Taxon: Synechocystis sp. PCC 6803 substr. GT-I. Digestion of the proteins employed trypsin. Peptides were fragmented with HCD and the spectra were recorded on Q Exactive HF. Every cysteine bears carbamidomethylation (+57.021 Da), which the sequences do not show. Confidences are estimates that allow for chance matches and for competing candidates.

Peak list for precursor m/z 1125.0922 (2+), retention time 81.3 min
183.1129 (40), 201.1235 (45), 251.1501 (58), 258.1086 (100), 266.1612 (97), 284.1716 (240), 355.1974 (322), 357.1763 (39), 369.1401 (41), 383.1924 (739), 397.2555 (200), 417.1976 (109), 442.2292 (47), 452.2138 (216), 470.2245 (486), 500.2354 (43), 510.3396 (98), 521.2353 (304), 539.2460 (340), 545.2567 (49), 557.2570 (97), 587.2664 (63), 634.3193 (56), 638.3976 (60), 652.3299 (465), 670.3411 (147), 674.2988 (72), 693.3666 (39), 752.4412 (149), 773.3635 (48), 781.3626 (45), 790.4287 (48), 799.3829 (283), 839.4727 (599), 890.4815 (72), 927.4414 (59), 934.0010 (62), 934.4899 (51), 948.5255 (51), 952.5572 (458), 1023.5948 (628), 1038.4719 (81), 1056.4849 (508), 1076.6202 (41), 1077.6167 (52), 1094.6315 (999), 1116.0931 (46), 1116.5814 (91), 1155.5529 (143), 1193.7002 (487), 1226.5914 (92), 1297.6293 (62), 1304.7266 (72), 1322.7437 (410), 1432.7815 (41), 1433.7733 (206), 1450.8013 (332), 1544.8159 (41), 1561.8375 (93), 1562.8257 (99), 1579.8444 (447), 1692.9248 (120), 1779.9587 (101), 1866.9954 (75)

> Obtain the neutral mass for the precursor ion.
Neutral mass: 2248.170 Da; formula: (m/z − 1.00728) × 2.

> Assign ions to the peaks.
int. LS-H2O (183.1129), int. LS (201.1235), int. LH (251.1501), int. EQ (258.1086), y2-H2O (266.1612), y2 (284.1716), a4 (355.1974), int. QEV (357.1763), b4 (383.1924), y3 (397.2555), int. SSLE (417.1976), a5 (442.2292), b5-H2O (452.2138), b5 (470.2245), int. LEQE (500.2354), y4 (510.3396), b6-H2O (539.2460), b6 (557.2570), y5 (638.3976), b7-H2O (652.3299), b7 (670.3411), y6 (752.4412), y14++ (790.4287), b8 (799.3829), y7 (839.4727), y16++ (890.4815), b9 (927.4414), y17++ (934.0010), y8 (952.5572), y9 (1023.5948), b10-H2O (1038.4719), b10 (1056.4849), y10-H2O (1076.6202), y10-H2O isotope (1077.6167), y10 (1094.6315), parent-H2O++ (1116.0931), parent-NH3++ (1116.5814), b11 (1155.5529), y11 (1193.7002), b12 (1226.5914), b13 (1297.6293), y12-H2O (1304.7266), y12 (1322.7437), y13-H2O (1432.7815), y13-NH3 (1433.7733), y13 (1450.8013), y14-H2O (1561.8375), y14-NH3 (1562.8257), y14 (1579.8444), y15 (1692.9248), y16 (1779.9587), y17 (1866.9954)

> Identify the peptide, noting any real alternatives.
(pyro)-QSALSSLEQEVAALSNQILHK
ID confidence: 99%

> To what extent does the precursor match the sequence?
Expected m/z 1125.0922; deviation 0.0 ppm.

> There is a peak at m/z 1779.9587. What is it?
The peak at m/z 1779.9587 is the ion y16, which here means the last 16 residues (SLEQEVAALSNQILHK), charge 1+.